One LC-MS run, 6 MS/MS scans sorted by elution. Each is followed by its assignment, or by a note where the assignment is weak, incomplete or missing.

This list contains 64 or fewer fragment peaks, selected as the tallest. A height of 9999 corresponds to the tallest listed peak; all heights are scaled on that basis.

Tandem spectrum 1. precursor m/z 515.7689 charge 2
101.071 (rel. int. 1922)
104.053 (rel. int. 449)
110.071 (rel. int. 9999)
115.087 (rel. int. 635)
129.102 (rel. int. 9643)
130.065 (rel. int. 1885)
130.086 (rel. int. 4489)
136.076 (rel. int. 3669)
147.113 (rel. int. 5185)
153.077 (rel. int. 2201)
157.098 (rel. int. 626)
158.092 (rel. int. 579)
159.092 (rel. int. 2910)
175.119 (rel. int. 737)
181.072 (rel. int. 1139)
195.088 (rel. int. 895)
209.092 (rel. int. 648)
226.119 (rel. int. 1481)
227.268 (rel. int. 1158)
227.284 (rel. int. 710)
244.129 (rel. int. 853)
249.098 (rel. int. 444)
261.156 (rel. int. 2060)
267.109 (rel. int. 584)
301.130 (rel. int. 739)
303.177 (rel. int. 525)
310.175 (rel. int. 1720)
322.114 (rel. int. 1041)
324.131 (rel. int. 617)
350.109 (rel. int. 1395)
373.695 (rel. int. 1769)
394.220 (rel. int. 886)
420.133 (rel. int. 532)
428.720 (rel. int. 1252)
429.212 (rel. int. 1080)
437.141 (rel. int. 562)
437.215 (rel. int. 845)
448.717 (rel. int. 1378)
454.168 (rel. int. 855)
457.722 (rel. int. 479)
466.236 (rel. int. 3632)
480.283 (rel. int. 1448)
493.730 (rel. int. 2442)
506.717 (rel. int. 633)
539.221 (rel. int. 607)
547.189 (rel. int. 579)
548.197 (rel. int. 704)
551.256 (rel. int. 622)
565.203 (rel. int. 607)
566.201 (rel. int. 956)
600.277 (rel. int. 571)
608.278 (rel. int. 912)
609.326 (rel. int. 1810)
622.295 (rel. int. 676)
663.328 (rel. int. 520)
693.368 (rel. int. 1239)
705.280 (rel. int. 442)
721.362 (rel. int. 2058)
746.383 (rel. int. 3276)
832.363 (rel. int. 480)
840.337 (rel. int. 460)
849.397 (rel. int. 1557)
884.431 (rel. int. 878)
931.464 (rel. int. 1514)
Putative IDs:
1. VGQHEGLYK [99%]
Mods: none
Molecular formula: C46H71N13O14
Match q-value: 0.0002
Residues whose order the peaks leave open: none
Assignments:
  101.071 immonium Q
  110.071 immonium H
  129.102 a2
  130.086 y1-NH3
  136.076 immonium Y
  147.113 y1
  157.098 b2
  249.098 HE-H2O internal
  267.109 HE internal
  310.175 y2
  324.131 HEG internal
  373.695 y6^2
  428.720 y7-H2O^2
  429.212 y7-NH3^2
  437.215 HEGL internal
  457.722 y8-NH3^2
  466.236 y8^2
  480.283 y4
  551.256 b5
  608.278 b6
  609.326 y5
  693.368 a7
  721.362 b7
  746.383 y6
  884.431 b8
  931.464 y8

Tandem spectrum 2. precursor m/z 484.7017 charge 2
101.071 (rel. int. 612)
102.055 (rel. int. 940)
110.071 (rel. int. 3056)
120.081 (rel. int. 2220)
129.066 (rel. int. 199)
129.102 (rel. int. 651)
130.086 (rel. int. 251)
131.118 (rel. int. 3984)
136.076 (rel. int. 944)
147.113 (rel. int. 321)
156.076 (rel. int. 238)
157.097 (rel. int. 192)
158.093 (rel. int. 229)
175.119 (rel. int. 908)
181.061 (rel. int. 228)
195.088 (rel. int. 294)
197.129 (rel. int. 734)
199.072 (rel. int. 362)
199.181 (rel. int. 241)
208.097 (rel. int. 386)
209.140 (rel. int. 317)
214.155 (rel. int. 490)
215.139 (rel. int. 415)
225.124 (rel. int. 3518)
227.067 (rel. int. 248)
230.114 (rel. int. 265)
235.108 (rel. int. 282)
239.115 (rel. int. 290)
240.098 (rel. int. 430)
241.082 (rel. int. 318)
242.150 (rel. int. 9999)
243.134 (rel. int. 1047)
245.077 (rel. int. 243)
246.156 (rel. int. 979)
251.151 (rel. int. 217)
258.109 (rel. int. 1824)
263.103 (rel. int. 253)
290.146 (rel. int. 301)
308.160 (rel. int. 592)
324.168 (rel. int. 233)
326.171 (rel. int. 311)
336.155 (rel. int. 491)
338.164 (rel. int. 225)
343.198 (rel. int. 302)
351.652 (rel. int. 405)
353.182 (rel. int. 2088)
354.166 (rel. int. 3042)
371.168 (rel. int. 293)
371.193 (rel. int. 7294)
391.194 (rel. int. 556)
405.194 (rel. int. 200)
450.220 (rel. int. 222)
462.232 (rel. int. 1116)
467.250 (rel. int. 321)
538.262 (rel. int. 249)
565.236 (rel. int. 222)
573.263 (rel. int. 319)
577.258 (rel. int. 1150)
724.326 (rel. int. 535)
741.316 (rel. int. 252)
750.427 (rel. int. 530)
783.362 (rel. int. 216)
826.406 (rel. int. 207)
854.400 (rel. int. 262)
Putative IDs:
1. EDFDATDR [90%]
Mods: none
Molecular formula: C39H57N11O18
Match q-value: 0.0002
Residues whose order the peaks leave open: E1-D2
Assignments:
  102.055 a1
  120.081 immonium F
  158.093 y1-NH3
  175.119 y1
  227.067 b2-H2O
  245.077 b2
  290.146 y2
  391.194 y3
  462.232 y4
  577.258 y5
  724.326 y6

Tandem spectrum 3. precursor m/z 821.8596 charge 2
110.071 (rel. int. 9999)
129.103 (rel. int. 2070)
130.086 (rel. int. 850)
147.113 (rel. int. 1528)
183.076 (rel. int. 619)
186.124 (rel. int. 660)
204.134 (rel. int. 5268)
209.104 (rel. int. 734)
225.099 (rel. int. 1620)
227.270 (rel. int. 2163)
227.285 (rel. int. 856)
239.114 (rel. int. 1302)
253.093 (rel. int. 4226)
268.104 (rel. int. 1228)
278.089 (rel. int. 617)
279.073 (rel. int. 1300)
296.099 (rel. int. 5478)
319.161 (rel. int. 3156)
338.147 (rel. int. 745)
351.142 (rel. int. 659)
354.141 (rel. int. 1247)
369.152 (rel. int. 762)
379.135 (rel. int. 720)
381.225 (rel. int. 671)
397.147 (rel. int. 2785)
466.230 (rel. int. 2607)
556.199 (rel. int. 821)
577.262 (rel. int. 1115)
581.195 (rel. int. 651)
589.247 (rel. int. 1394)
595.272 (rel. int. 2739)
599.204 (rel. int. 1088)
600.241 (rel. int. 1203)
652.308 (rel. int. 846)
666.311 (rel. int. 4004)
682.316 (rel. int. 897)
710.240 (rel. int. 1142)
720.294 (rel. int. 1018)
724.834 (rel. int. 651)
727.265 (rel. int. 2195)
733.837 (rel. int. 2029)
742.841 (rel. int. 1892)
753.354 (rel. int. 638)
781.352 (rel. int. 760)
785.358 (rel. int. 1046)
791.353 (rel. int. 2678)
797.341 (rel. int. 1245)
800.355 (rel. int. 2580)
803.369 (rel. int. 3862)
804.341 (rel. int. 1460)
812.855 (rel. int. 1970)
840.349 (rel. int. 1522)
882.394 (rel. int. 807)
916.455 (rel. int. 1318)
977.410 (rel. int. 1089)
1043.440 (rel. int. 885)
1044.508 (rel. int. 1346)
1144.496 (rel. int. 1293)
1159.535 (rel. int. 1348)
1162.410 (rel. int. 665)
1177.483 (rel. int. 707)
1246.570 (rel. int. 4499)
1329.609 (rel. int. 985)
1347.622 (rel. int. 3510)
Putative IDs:
1. [+43.0058]-DHTSDQLHAEFDGK [75%]
2. another sequence or form [25%]
Assignments:
  110.071 immonium H
  129.103 y1-H2O
  130.086 y1-NH3
  147.113 y1
  186.124 y2-H2O
  204.134 y2
  209.104 HA internal
  239.114 HT internal
  268.104 a2
  278.089 b2-H2O
  296.099 b2
  319.161 y3
  338.147 HAE internal
  369.152 a3
  379.135 b3-H2O
  397.147 b3
  466.230 y4
  577.262 y5-H2O
  581.195 b5-H2O
  589.247 b10^2
  595.272 y5
  599.204 b5
  666.311 y6
  710.240 b6-NH3
  720.294 b12^2
  727.265 b6
  733.837 y13-H2O^2
  742.841 y13^2
  785.358 y7-H2O
  803.369 y7
  812.855 precursor-H2O^2
  840.349 b7
  916.455 y8
  977.410 b8
  1044.508 y9
  1159.535 y10
  1177.483 b10
  1246.570 y11
  1329.609 y12-H2O
  1347.622 y12

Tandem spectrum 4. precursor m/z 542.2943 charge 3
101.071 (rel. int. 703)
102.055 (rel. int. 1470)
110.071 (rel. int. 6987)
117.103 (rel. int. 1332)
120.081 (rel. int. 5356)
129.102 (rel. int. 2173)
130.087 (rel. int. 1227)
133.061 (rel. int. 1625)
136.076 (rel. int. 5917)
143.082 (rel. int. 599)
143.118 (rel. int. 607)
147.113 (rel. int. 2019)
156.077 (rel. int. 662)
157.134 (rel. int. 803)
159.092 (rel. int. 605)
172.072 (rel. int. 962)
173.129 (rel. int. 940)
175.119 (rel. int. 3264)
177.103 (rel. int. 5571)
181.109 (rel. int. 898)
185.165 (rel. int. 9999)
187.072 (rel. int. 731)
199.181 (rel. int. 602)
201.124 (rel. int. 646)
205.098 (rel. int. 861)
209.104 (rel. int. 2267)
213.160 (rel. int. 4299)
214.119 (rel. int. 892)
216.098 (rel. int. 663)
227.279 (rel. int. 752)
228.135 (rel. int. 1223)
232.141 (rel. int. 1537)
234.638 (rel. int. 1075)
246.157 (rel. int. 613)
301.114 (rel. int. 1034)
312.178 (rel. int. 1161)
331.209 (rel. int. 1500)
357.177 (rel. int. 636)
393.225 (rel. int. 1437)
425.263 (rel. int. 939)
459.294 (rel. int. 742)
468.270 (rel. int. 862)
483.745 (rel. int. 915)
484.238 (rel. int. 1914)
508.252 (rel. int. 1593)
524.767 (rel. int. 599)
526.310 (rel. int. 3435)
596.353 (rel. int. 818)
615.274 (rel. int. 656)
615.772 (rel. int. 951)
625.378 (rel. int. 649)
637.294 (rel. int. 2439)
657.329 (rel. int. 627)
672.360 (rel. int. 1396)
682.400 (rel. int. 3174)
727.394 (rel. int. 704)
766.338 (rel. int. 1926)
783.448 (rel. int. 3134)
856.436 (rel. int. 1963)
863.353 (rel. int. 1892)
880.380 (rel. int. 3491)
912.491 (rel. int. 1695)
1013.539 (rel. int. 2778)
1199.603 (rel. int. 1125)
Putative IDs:
1. VLVNGETETGVTLHR [99%]
Mods: none
Molecular formula: C69H117N21O24
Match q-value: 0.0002
Residues whose order the peaks leave open: V1-L2, G5-E6
Assignments:
  102.055 immonium E
  110.071 immonium H
  175.119 y1
  185.165 a2
  213.160 b2
  301.114 NGE internal
  312.178 y2
  425.263 y3
  526.310 y4
  625.378 y5
  657.329 y12^2
  682.400 y6
  783.448 y7
  912.491 y8
  1013.539 y9
  1199.603 y11

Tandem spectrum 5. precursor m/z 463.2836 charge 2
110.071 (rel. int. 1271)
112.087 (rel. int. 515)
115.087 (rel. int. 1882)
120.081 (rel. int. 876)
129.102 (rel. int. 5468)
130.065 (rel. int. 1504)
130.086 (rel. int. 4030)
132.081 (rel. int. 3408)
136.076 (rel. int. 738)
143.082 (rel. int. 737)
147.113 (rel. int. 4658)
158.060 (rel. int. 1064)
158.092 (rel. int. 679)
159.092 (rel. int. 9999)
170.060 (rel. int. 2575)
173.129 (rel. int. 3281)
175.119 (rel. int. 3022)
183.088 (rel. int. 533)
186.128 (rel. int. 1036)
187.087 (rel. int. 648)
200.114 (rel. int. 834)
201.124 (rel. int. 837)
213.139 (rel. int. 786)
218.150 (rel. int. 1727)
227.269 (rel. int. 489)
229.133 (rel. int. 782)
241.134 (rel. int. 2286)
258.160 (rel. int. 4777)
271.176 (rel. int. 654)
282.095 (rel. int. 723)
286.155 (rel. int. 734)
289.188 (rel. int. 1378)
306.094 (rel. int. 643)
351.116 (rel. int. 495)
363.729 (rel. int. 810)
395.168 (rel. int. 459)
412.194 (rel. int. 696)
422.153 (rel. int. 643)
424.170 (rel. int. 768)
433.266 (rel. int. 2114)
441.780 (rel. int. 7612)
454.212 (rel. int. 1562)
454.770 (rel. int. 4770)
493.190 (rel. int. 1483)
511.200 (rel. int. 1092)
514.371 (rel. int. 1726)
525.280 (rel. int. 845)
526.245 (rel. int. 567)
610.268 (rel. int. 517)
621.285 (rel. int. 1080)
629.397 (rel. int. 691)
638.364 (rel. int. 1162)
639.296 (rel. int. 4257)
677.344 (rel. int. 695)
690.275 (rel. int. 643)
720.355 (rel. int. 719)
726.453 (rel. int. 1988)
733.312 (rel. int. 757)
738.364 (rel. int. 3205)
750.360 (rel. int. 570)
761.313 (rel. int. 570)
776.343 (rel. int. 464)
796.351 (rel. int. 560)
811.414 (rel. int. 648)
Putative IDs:
1. [+43.0058]-RPDLIIR [80%]
2. another sequence or form [20%]
Assignments:
  112.087 immonium R-NH3
  158.092 y1-NH3
  175.119 y1
  200.114 b1
  271.176 y2-NH3
  363.729 y6^2
  395.168 b3-NH3
  412.194 b3
  454.770 precursor-NH3^2
  514.371 y4
  525.280 b4
  629.397 y5
  638.364 b5
  726.453 y6

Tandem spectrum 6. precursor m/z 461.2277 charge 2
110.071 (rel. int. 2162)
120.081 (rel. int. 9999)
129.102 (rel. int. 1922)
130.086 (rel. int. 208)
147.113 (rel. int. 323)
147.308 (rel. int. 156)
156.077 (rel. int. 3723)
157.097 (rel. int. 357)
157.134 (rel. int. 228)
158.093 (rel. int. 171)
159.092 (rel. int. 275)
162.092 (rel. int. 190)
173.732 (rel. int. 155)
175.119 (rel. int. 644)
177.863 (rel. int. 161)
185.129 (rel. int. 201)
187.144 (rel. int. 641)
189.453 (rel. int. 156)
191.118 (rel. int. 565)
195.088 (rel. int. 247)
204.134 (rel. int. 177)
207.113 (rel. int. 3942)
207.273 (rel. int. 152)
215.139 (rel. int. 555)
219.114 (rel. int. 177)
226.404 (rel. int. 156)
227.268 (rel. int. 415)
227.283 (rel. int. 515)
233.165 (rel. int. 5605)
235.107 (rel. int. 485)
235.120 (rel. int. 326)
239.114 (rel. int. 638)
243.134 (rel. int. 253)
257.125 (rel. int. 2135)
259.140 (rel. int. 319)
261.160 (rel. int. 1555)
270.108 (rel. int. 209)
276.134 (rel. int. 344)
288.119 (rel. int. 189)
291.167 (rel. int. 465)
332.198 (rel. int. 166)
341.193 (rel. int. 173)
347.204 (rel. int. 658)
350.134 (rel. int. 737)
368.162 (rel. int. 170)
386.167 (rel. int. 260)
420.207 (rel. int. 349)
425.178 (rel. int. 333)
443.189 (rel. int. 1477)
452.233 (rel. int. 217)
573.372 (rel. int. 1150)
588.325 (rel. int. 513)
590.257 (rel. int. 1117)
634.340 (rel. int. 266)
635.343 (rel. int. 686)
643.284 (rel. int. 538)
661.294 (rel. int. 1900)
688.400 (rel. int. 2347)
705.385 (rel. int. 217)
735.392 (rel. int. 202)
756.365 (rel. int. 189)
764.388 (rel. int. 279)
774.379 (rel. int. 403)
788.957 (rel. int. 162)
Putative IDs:
1. FLAFGETH [99%]
Mods: none
Molecular formula: C44H60N10O12
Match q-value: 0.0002
Residues whose order the peaks leave open: none
Assignments:
  110.071 immonium H
  120.081 immonium F
  156.077 y1
  157.134 LA-CO internal
  185.129 LA internal
  191.118 AF-CO internal
  219.114 AF internal
  233.165 a2
  239.114 y2-H2O
  257.125 y2
  261.160 b2
  270.108 GET-H2O internal
  276.134 AFG internal
  288.119 GET internal
  332.198 b3
  386.167 y3
  425.178 y4-H2O
  443.189 y4
  590.257 y5
  643.284 y6-H2O
  661.294 y6
  756.365 y7-H2O
  774.379 y7

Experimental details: The digest was prepared with trypsin. Method used for fragmentation: HCD.